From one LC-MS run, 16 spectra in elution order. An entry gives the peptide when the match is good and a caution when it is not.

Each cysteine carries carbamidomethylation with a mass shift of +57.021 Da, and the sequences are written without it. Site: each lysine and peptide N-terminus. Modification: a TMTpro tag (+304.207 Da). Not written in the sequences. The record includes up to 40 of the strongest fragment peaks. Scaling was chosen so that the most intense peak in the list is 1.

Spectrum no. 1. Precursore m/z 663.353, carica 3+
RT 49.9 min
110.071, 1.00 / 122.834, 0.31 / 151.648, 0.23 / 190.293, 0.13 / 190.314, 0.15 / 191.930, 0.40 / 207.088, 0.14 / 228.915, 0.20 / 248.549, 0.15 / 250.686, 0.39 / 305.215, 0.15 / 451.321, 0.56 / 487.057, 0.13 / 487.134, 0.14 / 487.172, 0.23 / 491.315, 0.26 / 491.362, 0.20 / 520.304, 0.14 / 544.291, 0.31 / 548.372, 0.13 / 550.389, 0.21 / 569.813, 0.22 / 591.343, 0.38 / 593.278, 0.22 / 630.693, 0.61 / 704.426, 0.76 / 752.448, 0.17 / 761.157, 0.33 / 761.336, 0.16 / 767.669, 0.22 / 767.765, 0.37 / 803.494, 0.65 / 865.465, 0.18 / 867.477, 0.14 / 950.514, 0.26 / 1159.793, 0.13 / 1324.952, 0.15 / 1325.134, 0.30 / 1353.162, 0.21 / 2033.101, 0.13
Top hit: TNALVHS(ph)ESDVK (99%)
Identified fragments: 110.071 is imm(H) | 704.426 is b4 | 803.494 is b5 | 630.693 is parent-H3PO4+++ | 451.321 is y1 | 591.343 is b3 | 544.291 is y7-H3PO4++ | 950.514 is y6-H3PO4 | 593.278 is y7++ | 569.813 is b8-H3PO4++ | 550.389 is y2 | 752.448 is y4 | 305.215 is cleaved tag | 520.304 is b2

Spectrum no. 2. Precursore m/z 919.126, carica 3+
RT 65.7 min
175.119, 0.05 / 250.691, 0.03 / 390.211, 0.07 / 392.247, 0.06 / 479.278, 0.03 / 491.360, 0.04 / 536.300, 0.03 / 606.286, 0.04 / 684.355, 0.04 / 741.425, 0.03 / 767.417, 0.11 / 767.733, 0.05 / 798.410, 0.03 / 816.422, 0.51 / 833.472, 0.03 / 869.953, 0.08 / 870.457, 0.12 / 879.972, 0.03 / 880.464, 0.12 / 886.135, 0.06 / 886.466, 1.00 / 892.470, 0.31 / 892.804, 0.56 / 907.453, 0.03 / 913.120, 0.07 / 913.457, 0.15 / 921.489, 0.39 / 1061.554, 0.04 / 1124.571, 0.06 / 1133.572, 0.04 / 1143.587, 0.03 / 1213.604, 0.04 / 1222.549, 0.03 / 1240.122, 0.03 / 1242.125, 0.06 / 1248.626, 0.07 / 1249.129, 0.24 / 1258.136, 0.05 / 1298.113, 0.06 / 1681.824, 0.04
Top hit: SSGPSLAGTVESRPQT(ph)PLSEASGR (99%)
Identified fragments: 886.466 is parent-H3PO4+++ | 816.422 is y8 | 921.489 is b16-H3PO4++ | 913.457 is parent-NH3+++ | 767.417 is b13++ | 390.211 is y4 | 913.120 is parent-H2O+++ | 1124.571 is y11-H3PO4 | 392.247 is b1 | 175.119 is y1 | 684.355 is y13-H3PO4++ | 1133.572 is y23-H3PO4++ | 1061.554 is y21-H3PO4++ | 606.286 is y6 | 833.472 is b6 | 536.300 is b3 | 1222.549 is y11 | 798.410 is y8-H2O | 879.972 is b15++ | 479.278 is b2

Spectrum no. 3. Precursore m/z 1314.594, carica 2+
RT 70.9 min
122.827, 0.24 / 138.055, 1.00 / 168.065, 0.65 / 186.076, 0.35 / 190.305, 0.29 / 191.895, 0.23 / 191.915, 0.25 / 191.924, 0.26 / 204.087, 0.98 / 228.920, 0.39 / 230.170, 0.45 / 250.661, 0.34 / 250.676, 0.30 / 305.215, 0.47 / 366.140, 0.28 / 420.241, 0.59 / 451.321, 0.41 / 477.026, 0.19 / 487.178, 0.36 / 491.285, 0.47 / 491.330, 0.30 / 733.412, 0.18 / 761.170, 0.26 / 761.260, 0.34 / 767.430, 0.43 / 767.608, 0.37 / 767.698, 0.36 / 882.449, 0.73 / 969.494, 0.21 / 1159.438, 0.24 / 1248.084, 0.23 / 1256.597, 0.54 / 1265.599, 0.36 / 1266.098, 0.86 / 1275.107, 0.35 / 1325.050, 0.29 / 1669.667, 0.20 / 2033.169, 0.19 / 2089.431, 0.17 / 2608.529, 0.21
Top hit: DSFIDSSSSSSNCTSGSS(ph)K (45%) or DSFIDSSSSSSNCTSGS(ph)SK (10%) or DSFIDSSSSSSNCTS(ph)GSSK (10%) or DSFIDSS(ph)SSSSNCTSGSSK (5%) or none of these (30%)
Identified fragments under the best match: 1266.098 is parent-H3PO4++ M+1 | 882.449 is b5 | 420.241 is b1 | 305.215 is cleaved tag | 767.430 is b4 | 451.321 is y1 | 1265.599 is parent-H3PO4++ | 969.494 is b6

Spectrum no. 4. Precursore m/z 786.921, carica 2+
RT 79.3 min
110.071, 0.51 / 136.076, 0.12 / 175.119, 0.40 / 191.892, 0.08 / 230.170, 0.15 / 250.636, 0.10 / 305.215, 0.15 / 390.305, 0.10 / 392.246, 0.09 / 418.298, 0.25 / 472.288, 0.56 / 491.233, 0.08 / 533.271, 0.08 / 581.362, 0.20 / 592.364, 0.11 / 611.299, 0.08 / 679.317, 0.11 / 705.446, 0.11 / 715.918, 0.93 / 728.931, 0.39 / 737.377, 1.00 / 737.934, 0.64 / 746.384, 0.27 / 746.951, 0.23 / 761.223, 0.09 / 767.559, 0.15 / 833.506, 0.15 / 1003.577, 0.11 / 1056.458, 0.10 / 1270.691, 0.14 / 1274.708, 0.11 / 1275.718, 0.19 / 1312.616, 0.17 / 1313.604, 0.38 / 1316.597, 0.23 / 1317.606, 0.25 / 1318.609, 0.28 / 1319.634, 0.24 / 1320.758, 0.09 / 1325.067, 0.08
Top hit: SISIQTS(ph)PSLR (90%) or SISIQT(ph)SPSLR (5%)
Identified fragments under the best match: 737.934 is parent-H3PO4++ | 472.288 is y4 | 175.119 is y1 | 305.215 is cleaved tag | 833.506 is b5 | 705.446 is b4 | 1003.577 is b7-H3PO4 | 592.364 is b3 | 392.246 is b1

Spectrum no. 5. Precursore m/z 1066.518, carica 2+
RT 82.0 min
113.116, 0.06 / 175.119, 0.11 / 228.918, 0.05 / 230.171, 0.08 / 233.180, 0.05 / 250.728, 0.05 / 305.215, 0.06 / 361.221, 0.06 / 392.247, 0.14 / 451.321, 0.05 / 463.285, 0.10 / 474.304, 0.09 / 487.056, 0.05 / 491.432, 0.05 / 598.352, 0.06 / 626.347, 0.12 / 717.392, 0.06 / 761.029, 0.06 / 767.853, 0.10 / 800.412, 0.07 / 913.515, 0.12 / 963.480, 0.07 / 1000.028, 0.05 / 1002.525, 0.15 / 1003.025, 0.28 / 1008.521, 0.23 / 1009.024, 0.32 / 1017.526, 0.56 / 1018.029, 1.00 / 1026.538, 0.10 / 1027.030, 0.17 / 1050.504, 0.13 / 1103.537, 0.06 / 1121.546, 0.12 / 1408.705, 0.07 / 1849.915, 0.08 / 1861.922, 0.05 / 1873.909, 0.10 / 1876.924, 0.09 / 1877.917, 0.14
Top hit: SAYSSYSAPVSSS(ph)LSVR (35%) or SAYSSYSAPVS(ph)SSLSVR (35%) or SAYSSYSAPVSS(ph)SLSVR (30%)
Identified fragments under the best match: 1018.029 is parent-H3PO4++ M+1 | 1017.526 is parent-H3PO4++ | 392.247 is b1 | 1050.504 is b7 | 1121.546 is b8 | 626.347 is b3 | 913.515 is y9-H3PO4 | 175.119 is y1 | 463.285 is b2 | 474.304 is y4 | 963.480 is b6 | 800.412 is b5 | 1408.705 is y14-H3PO4 | 361.221 is y3 | 717.392 is y7-H3PO4 | 598.352 is a3 | 1103.537 is b8-H2O | 305.215 is cleaved tag

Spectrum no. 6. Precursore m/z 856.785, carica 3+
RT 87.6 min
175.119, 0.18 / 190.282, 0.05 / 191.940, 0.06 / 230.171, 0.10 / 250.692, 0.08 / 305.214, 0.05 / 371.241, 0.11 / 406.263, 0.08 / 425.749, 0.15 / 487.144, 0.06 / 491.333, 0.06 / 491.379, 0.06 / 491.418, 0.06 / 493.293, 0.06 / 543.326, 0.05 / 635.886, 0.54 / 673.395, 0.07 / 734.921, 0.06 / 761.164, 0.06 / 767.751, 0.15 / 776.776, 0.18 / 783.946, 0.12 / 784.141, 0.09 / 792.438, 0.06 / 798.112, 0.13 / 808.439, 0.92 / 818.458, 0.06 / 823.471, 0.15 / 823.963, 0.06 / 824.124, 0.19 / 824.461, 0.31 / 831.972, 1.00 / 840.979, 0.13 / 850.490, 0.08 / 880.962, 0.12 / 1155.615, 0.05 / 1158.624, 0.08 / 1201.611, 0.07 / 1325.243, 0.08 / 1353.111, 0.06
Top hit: TSISDPPES(ph)PPLLPPREPVR (90%)
Identified fragments: 831.972 is y15-H3PO4++ | 808.439 is b5 | 635.886 is y11++ | 824.461 is parent-H3PO4+++ M+1 | 824.124 is parent-H3PO4+++ | 175.119 is y1 | 425.749 is y7++ | 880.962 is y15++ | 371.241 is y3 | 850.490 is y7 | 406.263 is b1 | 734.921 is y13-H3PO4++ | 493.293 is b2 | 305.214 is cleaved tag

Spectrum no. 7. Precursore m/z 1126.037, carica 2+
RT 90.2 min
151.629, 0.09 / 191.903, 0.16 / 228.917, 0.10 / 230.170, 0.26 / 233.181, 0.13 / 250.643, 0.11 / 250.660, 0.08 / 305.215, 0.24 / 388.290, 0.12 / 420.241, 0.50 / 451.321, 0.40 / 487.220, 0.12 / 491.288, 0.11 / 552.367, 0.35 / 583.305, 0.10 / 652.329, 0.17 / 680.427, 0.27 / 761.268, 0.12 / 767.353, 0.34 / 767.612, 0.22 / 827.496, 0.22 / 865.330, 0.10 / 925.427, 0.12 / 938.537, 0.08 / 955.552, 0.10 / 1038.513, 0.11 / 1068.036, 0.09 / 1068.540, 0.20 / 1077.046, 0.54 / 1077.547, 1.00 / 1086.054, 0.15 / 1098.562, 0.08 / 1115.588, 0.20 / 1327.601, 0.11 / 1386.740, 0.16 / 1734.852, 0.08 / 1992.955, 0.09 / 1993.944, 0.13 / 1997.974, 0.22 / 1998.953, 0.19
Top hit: DYS(ph)DGTICQFQTK (99%)
Identified fragments: 1077.547 is parent-H3PO4++ M+1 | 1077.046 is parent-H3PO4++ | 420.241 is b1 | 451.321 is y1 | 552.367 is y2 | 767.353 is b4-H3PO4 | 680.427 is y3 | 305.215 is cleaved tag | 827.496 is y4 | 1115.588 is y6 | 652.329 is b3-H3PO4 | 1386.740 is y9 | 925.427 is b6-H3PO4 | 1038.513 is b7-H3PO4 | 955.552 is y5 | 583.305 is b2 | 865.330 is b4 | 1098.562 is y6-NH3

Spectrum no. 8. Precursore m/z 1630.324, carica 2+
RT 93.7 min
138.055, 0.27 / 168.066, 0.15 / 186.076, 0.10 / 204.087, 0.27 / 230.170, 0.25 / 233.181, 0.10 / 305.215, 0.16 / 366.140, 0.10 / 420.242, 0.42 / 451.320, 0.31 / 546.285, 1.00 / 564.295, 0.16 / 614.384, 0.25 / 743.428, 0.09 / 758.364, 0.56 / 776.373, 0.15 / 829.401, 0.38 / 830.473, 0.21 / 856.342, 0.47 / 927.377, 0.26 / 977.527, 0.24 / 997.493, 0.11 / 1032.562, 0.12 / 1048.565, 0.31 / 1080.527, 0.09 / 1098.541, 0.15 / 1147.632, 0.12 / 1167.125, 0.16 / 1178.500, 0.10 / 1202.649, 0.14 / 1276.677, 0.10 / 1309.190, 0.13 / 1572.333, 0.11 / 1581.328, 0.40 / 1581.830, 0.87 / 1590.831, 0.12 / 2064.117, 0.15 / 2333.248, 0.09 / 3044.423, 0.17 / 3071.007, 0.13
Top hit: DGS(ph)PDAPATPEKEEVAFSEYK (99%)
Identified fragments: 546.285 is b3-H3PO4 | 1581.830 is parent-H3PO4++ M+1 | 758.364 is b5-H3PO4 | 856.342 is b5 | 420.242 is b1 | 1581.328 is parent-H3PO4++ | 829.401 is b6-H3PO4 | 1048.565 is y6 | 451.320 is y1 | 927.377 is b6 | 614.384 is y2 | 977.527 is y5 | 305.215 is cleaved tag | 1167.125 is y15++ | 1098.541 is b9-H3PO4 | 2064.117 is y12 | 1202.649 is y16++ | 1032.562 is y12++ | 1147.632 is y7 | 997.493 is b8-H3PO4 | 1178.500 is b9-H2O | 1276.677 is y8 | 2333.248 is y15 | 743.428 is y3

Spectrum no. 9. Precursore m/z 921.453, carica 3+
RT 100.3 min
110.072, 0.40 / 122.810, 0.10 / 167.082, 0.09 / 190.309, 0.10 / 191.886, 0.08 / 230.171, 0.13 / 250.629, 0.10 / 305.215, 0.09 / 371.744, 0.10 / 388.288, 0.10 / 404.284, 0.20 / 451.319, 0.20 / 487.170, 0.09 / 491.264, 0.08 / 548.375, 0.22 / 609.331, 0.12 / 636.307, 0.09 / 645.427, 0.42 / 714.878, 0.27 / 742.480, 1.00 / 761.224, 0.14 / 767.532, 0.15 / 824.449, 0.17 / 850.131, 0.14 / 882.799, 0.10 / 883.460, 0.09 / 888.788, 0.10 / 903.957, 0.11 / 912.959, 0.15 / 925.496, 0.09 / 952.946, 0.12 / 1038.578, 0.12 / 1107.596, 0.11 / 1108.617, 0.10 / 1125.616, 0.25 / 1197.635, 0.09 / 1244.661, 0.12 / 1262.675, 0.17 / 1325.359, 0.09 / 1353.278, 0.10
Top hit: VSFADTISHPS(ph)PETS(ph)PPPK (85%) or VSFADTISHPS(ph)PET(ph)SPPPK (10%)
Identified fragments under the best match: 742.480 is y4 | 645.427 is y3 | 110.072 is imm(H) | 714.878 is b11-H3PO4++ | 1125.616 is b8 | 548.375 is y2 | 404.284 is b1 | 451.319 is y1 | 824.449 is b5 | 1262.675 is b9 | 1244.661 is b9-H2O | 1038.578 is b7 | 1107.596 is b8-H2O | 371.744 is y4++ | 888.788 is parent-H3PO4+++ | 305.215 is cleaved tag | 925.496 is b6

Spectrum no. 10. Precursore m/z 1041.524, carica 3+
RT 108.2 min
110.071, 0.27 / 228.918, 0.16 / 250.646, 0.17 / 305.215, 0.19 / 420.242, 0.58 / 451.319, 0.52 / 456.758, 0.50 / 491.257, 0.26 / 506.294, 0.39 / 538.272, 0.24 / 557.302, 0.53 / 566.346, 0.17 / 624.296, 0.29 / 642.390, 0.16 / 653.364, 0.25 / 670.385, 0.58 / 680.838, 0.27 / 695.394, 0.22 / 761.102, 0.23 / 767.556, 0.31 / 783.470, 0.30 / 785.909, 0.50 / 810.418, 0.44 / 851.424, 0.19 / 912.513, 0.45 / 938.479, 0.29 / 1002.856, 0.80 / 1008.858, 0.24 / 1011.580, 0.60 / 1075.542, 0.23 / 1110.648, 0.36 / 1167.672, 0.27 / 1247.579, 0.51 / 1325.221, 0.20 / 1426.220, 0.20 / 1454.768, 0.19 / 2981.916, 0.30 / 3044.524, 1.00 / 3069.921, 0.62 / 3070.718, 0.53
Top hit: DHIIEVVGSS(ph)MPLIGDHQDEDK (55%) or DHIIEVVGS(ph)SMPLIGDHQDEDK (45%)
Identified fragments under the best match: 1011.580 is b6 | 420.242 is b1 | 670.385 is b3 | 557.302 is b2 | 451.319 is y1 | 1247.579 is y8 | 785.909 is y11++ | 456.758 is b5++ | 912.513 is b5 | 810.418 is y4 | 506.294 is b6++ | 1110.648 is b7 | 783.470 is b4 | 624.296 is y8++ | 938.479 is y5 | 680.838 is y9++ | 1167.672 is b8 | 110.071 is imm(H) | 1008.858 is parent-H3PO4+++ | 538.272 is y6++ | 1075.542 is y6 | 695.394 is y3 | 1454.768 is b11-H3PO4 | 305.215 is cleaved tag | 851.424 is y12++ | 566.346 is y2 | 642.390 is a3

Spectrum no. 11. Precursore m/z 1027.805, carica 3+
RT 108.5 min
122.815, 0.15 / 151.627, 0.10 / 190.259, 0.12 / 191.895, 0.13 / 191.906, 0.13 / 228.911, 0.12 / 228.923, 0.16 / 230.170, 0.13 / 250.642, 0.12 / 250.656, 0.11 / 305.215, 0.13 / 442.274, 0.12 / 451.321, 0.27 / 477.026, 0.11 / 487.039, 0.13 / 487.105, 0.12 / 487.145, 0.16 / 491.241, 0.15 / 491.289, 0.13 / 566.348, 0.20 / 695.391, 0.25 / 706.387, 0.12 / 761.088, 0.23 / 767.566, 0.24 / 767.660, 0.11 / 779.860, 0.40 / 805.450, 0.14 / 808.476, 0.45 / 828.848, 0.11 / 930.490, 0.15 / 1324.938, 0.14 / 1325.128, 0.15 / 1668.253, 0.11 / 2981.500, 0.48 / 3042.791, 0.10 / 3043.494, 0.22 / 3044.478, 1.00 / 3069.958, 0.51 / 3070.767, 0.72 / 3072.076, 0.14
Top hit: HYTVGS(ph)YDSFDAASDCIIEDK (45%) or HYTVGSYDS(ph)FDAASDCIIEDK (40%) or none of these (15%)
Identified fragments under the best match: 808.476 is y4 | 779.860 is b11-H3PO4++ | 451.321 is y1 | 695.391 is y3 | 566.348 is y2 | 805.450 is b4 | 305.215 is cleaved tag | 442.274 is b1 | 706.387 is b3 | 828.848 is b11++

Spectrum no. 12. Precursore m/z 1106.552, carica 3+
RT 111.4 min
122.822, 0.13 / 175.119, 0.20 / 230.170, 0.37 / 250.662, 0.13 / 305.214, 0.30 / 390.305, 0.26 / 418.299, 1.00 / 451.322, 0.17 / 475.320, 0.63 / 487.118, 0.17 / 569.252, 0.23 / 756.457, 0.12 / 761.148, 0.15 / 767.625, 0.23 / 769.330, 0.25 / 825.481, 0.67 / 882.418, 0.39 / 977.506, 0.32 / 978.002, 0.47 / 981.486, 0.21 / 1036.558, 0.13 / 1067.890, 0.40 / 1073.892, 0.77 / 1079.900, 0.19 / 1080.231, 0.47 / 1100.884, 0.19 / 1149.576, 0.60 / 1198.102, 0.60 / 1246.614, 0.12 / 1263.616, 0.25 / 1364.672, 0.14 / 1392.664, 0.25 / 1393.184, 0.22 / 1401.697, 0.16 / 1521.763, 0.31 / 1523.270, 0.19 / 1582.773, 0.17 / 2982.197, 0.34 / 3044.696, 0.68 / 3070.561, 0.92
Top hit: LGPPSS(ph)PSAADKEENPAVLAESCFR (98%)
Identified fragments: 418.299 is b1 | 1073.892 is parent-H3PO4+++ | 825.481 is b6-H3PO4 | 475.320 is b2 | 1149.576 is y10 | 1198.102 is y19++ | 978.002 is y14++ M+1 | 882.418 is y7 | 977.506 is y14++ | 305.214 is cleaved tag | 390.305 is a1 | 1263.616 is y11 | 1392.664 is y12 | 769.330 is y6 | 569.252 is y4 | 981.486 is y8 | 175.119 is y1 | 1523.270 is b24-H3PO4++ | 1100.884 is parent-NH3+++ | 1401.697 is y24-H3PO4++ | 756.457 is b5

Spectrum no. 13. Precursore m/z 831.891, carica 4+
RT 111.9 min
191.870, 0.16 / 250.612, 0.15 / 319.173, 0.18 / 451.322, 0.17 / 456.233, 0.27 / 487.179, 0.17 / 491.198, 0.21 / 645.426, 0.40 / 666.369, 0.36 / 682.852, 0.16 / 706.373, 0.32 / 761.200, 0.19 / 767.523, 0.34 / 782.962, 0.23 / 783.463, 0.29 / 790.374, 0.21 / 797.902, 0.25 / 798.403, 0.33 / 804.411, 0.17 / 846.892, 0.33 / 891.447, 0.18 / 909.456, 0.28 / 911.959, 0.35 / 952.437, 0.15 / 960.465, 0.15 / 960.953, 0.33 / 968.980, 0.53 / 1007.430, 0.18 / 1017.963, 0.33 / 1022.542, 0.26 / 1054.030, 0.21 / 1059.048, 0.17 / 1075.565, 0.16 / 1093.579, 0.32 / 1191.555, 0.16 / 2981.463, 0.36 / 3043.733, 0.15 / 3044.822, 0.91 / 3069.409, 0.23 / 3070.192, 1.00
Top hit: NS(ph)YRLSWGTENLDNVALSSS(ph)PIHSGR (40%) or NSYRLS(ph)WGTENLDNVALSSS(ph)PIHSGR (30%) or NSYRLSWGT(ph)ENLDNVALSSS(ph)PIHSGR (5%) or none of these (25%)
Identified fragments under the best match: 968.980 is b14-H3PO4++ | 666.369 is y6 | 911.959 is b13-H3PO4++ | 798.403 is b11-H3PO4++ M+1 | 846.892 is b11++ | 1017.963 is b14++ | 960.953 is b13++ | 1093.579 is y11-H3PO4 | 909.456 is y9-H3PO4 | 456.233 is y4 | 1022.542 is y10-H3PO4 | 797.902 is b11-H3PO4++ | 1054.030 is b16-H3PO4++ | 319.173 is y3 | 1007.430 is y9 | 1191.555 is y11 | 952.437 is b13-NH3++

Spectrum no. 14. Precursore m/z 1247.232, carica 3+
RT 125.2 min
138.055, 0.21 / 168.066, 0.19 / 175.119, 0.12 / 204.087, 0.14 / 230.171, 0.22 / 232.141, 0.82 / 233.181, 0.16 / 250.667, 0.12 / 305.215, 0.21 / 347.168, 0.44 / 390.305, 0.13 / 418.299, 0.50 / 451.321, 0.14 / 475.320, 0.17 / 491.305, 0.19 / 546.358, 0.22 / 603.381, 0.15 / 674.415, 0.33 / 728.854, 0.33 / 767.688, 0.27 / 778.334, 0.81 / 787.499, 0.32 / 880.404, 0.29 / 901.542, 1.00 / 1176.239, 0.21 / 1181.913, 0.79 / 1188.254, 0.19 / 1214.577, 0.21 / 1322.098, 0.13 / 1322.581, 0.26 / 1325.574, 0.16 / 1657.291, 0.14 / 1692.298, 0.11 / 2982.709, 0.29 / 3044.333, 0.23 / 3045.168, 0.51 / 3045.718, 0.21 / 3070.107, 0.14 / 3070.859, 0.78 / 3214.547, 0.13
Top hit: LGAGALNPGS(ph)YAS(ph)LEDTSDKMDGTASDDGR (40%) or LGAGALNPGS(ph)Y(ph)ASLEDTSDKMDGTASDDGR (15%) or LGAGALNPGSY(ph)AS(ph)LEDTSDKMDGTASDDGR (15%) or none of these (30%)
Identified fragments under the best match: 901.542 is b7 | 232.141 is y2 | 778.334 is y8 | 418.299 is b1 | 347.168 is y3 | 674.415 is b5 | 728.854 is y11++ | 787.499 is b6 | 880.404 is y14++ | 546.358 is b3 | 305.215 is cleaved tag | 1214.577 is parent-H3PO4+++ | 475.320 is b2 | 603.381 is b4 | 390.305 is a1 | 175.119 is y1

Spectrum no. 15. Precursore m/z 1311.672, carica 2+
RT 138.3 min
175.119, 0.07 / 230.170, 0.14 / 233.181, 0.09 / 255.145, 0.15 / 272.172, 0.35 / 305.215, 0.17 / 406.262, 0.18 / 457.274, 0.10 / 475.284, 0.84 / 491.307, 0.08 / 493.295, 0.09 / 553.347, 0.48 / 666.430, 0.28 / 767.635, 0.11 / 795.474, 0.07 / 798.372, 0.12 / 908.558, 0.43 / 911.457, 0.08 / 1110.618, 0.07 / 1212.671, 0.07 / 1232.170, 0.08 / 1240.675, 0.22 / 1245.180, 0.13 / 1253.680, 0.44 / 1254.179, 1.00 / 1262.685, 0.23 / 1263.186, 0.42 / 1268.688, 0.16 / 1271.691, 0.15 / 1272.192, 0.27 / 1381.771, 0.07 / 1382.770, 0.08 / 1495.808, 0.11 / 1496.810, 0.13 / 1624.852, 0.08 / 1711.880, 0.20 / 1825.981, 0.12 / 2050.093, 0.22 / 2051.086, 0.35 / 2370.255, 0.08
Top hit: TS(ph)PQLSENLGTSDLELPAIPR (99%)
Identified fragments: 475.284 is b2-H3PO4 | 553.347 is y5 | 908.558 is y8 | 1263.186 is parent-H3PO4++ M+1 | 2051.086 is y19 M+1 | 272.172 is y2 | 666.430 is y6 | 1262.685 is parent-H3PO4++ | 2050.093 is y19 | 1711.880 is y16 | 406.262 is b1 | 305.215 is cleaved tag | 1268.688 is y12 | 255.145 is y2-NH3 | 1496.810 is y14 M+1 | 798.372 is b4 | 1495.808 is y14 | 911.457 is b5 | 1624.852 is y15 | 1382.770 is y13 M+1 | 795.474 is y7 | 1110.618 is y10 | 1381.771 is y13 | 175.119 is y1

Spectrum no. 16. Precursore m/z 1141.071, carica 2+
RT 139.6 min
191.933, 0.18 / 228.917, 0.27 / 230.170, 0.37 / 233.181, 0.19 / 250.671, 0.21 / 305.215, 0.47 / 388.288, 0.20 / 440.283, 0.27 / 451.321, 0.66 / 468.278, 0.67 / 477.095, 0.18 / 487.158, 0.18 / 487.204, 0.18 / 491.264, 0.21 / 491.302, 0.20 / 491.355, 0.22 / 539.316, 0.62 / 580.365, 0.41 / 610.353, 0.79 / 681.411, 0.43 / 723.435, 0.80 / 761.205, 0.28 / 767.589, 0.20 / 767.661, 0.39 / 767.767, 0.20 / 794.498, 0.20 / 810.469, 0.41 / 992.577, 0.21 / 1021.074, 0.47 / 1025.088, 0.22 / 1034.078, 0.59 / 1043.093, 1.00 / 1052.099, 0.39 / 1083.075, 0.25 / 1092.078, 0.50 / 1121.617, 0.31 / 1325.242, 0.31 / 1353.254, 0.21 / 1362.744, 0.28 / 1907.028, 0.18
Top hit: YAALSLS(ph)ETS(ph)LTEK (75%) or YAALSLS(ph)ET(ph)SLTEK (15%) or YAALSLSET(ph)S(ph)LTEK (5%)
Identified fragments under the best match: 723.435 is b4 | 610.353 is b3 | 468.278 is b1 | 451.321 is y1 | 539.316 is b2 | 1092.078 is parent-H3PO4++ | 305.215 is cleaved tag | 681.411 is y3 | 580.365 is y2 | 810.469 is b5 | 1121.617 is b8-H3PO4 | 440.283 is a1 | 992.577 is b7-H3PO4 | 794.498 is y4

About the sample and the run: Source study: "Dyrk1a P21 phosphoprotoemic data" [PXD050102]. Sample from Mus musculus. The study characterises knock-in mice carrying a human autism-linked Dyrk1a frameshift mutation (I48K) and tests whether early chronic lithium treatment rescues their phenotypes. Whole-brain phospho-proteomes were compared between wild-type and mutant mice, vehicle- or lithium-treated, at postnatal day 21. Only two fraction runs are deposited, so each run likely holds several conditions. Sample conditions: material: whole brain; time: postnatal day 21; extract: phosphopeptide immunoaffinity enrichment. Digested with trypsin. The instrument in this experiment was Orbitrap Fusion; ions were fragmented by HCD.